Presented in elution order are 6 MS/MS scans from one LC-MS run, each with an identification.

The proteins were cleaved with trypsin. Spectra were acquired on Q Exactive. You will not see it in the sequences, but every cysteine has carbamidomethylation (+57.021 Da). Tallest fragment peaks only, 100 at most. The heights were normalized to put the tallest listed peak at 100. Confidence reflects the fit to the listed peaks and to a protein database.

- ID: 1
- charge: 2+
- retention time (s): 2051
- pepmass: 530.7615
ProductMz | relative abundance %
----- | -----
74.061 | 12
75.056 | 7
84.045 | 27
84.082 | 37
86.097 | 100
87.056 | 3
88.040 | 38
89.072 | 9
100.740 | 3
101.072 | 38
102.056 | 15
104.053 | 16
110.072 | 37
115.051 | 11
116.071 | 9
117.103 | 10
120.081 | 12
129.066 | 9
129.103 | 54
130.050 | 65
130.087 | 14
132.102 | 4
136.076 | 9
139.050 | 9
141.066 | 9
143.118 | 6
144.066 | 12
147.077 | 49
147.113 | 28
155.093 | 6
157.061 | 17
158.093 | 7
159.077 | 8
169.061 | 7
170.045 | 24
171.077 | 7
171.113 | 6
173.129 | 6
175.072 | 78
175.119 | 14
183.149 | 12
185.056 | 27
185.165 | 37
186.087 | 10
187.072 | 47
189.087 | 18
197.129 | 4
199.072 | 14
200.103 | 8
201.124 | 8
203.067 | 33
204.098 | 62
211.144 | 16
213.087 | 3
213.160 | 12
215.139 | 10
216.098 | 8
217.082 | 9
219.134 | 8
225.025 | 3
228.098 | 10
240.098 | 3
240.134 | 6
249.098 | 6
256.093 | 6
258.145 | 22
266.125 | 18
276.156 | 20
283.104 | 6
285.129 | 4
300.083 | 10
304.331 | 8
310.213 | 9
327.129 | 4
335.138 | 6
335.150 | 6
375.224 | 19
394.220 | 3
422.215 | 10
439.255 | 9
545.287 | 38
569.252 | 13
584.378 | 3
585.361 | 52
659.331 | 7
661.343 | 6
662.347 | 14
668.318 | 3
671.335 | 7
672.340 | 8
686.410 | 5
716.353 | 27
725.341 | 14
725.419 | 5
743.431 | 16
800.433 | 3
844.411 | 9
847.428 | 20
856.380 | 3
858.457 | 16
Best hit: DSDGTPLVEK
Posterior probability: 99%
Could also be: none in contention
Peak identities: imm. T (74.06); imm. E-H2O (84.05); imm. K-NH3 (84.08); imm. L/I (86.10); a1 (88.04); imm. E (102.06); y1-H2O (129.10); y1-NH3 (130.09); y1 (147.11); a2 (175.07); b2-H2O (185.06); b2 (203.07); y2-H2O (258.15); y2 (276.16); b3-H2O (300.08); int PLV (310.21); y3 (375.22); int PLVE (439.26); y5 (585.36); y6 (686.41); y7-H2O (725.42); y7 (743.43); y8 (858.46)

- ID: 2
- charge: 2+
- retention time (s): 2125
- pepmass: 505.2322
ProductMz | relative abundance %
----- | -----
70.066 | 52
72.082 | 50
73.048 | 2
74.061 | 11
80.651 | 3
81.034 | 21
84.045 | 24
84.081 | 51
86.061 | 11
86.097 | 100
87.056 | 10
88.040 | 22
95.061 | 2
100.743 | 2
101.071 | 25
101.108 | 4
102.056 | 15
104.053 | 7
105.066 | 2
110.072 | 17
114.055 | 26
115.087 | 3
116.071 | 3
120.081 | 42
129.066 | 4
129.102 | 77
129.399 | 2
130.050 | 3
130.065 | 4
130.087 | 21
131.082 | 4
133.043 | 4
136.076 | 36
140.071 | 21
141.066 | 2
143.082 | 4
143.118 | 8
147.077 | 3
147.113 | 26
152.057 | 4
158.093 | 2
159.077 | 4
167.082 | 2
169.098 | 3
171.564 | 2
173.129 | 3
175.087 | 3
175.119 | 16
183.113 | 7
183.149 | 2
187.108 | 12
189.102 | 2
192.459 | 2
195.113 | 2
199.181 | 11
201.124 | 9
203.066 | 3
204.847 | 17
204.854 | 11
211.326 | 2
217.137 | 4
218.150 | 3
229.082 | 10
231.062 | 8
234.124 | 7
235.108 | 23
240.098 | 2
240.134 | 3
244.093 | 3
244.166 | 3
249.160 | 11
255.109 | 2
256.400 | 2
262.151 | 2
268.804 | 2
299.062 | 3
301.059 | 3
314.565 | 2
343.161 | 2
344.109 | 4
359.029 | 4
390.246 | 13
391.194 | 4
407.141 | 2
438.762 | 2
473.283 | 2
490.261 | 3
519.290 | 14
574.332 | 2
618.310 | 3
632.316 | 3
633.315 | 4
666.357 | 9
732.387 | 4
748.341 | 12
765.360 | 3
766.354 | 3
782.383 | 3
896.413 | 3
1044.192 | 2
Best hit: [Acetyl]-ADDFESRK
Posterior probability: 99%
Could also be: none in contention
Peak identities: imm. E-H2O (84.05); imm. K-NH3 (84.08); a1 (86.06); imm. D (88.04); imm. K (101.11); imm. E (102.06); b1 (114.06); imm. F (120.08); y1-H2O (129.10); y1-NH3 (130.09); y1 (147.11); b2 (229.08); b3 (344.11); y3 (390.25); y6++ (391.19); y4 (519.29); y5 (666.36); y7 (896.41)

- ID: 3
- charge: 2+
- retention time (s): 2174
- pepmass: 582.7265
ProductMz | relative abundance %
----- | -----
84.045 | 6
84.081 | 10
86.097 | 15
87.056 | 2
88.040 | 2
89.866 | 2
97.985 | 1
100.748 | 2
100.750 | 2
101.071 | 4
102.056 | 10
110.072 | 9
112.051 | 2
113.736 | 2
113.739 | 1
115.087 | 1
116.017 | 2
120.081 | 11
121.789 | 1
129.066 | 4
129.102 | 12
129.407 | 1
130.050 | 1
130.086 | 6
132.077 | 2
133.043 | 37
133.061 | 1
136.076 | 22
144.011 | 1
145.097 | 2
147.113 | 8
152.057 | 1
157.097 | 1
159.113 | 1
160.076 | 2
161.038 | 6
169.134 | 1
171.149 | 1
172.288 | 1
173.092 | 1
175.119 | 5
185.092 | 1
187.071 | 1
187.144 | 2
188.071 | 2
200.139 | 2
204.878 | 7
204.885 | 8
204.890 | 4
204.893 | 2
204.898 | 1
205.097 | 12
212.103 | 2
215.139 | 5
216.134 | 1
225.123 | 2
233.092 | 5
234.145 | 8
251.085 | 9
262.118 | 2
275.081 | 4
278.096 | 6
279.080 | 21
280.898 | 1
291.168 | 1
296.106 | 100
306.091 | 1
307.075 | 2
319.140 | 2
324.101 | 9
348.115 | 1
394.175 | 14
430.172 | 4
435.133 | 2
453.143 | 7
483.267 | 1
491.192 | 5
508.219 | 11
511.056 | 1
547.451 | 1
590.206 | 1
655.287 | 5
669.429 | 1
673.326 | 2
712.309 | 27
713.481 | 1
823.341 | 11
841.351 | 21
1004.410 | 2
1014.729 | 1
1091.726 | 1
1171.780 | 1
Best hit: CYEGFNCSK
Posterior probability: 99%
Could also be: none in contention
Peak identities: imm. E-H2O (84.05); imm. K-NH3 (84.08); imm. N (87.06); imm. E (102.06); imm. F (120.08); y1-H2O (129.10); y1-NH3 (130.09); a1 (133.04); imm. Y (136.08); y1 (147.11); int EG (187.07); int GF (205.10); y2-H2O (216.13); y2 (234.15); int FN (262.12); int NC (275.08); a2 (296.11); b2-H2O (306.09); y5-H2O++ (319.14); b2 (324.10); y3 (394.18); b3-H2O (435.13); b3 (453.14); y4-NH3 (491.19); y4 (508.22); y5 (655.29); y6 (712.31); y7-H2O (823.34); y7 (841.35); y8 (1004.41)

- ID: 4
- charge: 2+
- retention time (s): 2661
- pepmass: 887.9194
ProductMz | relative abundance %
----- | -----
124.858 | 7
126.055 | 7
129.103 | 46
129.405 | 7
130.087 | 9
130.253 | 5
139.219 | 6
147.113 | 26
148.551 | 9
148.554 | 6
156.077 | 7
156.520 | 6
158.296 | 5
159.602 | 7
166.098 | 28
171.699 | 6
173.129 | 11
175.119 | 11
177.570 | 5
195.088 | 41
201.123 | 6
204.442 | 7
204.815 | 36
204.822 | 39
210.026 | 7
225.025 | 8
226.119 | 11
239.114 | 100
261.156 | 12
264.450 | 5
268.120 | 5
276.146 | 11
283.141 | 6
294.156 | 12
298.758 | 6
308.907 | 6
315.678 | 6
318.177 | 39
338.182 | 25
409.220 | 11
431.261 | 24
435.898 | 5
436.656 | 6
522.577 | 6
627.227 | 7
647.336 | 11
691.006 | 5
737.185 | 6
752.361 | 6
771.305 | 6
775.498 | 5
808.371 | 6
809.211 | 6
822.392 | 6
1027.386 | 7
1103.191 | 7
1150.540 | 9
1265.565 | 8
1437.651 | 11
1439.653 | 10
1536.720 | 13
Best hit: HTVATDTLECSEIGNK
Posterior probability: 99%
Could also be: none in contention
Peak identities: y1-H2O (129.10); y1-NH3 (130.09); y1 (147.11); b2 (239.11); y2 (261.16); y3 (318.18); b3 (338.18); b4 (409.22); y4 (431.26); y6 (647.34); y10 (1150.54); y11 (1265.57); y13 (1437.65); b13-H2O (1439.65); y14 (1536.72)

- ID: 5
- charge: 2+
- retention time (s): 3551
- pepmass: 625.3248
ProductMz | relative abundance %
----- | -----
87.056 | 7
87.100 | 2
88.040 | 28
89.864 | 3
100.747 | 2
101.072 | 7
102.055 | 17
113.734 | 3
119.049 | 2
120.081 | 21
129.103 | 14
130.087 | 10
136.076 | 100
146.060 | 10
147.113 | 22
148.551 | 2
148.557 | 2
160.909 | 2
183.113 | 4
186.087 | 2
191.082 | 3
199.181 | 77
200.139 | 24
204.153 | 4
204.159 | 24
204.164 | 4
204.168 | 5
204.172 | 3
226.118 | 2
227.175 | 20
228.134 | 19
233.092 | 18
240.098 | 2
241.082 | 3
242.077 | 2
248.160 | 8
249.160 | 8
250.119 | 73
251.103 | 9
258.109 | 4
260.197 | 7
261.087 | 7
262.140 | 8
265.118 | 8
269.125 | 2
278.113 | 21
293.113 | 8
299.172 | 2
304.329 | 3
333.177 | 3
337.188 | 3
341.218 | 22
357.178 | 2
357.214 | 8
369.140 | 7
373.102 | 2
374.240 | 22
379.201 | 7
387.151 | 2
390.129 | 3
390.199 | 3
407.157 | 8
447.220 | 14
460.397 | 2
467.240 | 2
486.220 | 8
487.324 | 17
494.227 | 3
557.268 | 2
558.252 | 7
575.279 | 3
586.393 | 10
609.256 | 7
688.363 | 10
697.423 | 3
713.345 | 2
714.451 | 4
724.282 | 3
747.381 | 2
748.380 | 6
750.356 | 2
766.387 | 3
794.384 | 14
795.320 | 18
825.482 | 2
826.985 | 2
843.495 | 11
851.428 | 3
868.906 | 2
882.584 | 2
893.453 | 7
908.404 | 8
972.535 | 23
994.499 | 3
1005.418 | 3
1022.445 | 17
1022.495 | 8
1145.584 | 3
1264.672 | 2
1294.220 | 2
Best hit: NYEEQVINLK
Posterior probability: 99%
Could also be: none in contention
Peak identities: a1 (87.06); imm. Q (101.07); imm. E (102.06); y1-H2O (129.10); y1-NH3 (130.09); imm. Y (136.08); y1 (147.11); a2 (250.12); y2 (260.20); b2-NH3 (261.09); b2 (278.11); int EQV (357.18); y3-NH3 (357.21); int EEQ-H2O (369.14); y3 (374.24); int EEQ (387.15); b3-NH3 (390.13); b3 (407.16); int EEQV (486.22); y4 (487.32); y5 (586.39); y6-NH3 (697.42); y6 (714.45); y7-H2O (825.48); y7 (843.50); y8 (972.54)
Looks chimeric with: LINLADDDMTK [z=2] - b2 (227.18); y2 (248.16); b3 (341.22); y3 (379.20); y4 (494.23); y5 (609.26); y6 (724.28); y7 (795.32); y8 (908.40); y9 (1022.45)

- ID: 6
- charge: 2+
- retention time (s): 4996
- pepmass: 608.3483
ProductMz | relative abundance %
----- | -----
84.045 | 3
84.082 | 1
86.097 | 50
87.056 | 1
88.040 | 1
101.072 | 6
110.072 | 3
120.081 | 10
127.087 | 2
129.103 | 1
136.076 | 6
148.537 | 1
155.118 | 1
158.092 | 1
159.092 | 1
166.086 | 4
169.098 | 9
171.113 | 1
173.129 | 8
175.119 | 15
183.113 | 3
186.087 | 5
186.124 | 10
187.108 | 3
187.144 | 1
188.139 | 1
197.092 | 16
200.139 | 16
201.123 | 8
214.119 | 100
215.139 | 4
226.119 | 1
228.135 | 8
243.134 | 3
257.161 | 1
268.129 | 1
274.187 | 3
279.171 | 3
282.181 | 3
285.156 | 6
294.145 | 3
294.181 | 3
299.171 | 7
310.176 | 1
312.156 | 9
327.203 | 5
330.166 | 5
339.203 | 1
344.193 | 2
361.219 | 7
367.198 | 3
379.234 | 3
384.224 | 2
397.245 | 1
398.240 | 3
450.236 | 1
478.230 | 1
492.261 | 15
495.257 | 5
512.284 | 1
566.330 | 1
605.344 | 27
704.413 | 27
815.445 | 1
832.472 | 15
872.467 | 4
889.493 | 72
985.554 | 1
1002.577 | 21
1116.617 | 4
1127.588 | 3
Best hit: VNIGQVIMSVR
Posterior probability: 99%
Could also be: none in contention
Peak identities: imm. Q-NH3 (84.05); imm. L/I (86.10); imm. N (87.06); imm. Q (101.07); y1-NH3 (158.09); int SV-H2O (169.10); int IG (171.11); y1 (175.12); int GQ (186.09); a2 (186.12); int SV (187.11); b2-NH3 (197.09); int NI-CO (200.14); b2 (214.12); int NI (228.14); y2-NH3 (257.16); y2 (274.19); int NIG (285.16); int IGQ (299.17); b3-NH3 (310.18); b3 (327.20); y3-NH3 (344.19); y3 (361.22); b4-NH3 (367.20); b4 (384.22); int IGQV (398.24); y4 (492.26); b5-NH3 (495.26); b5 (512.28); y5 (605.34); y6 (704.41); y7-NH3 (815.45); y7 (832.47); y8-NH3 (872.47); y8 (889.49); y9-NH3 (985.55); y9 (1002.58); y10 (1116.62)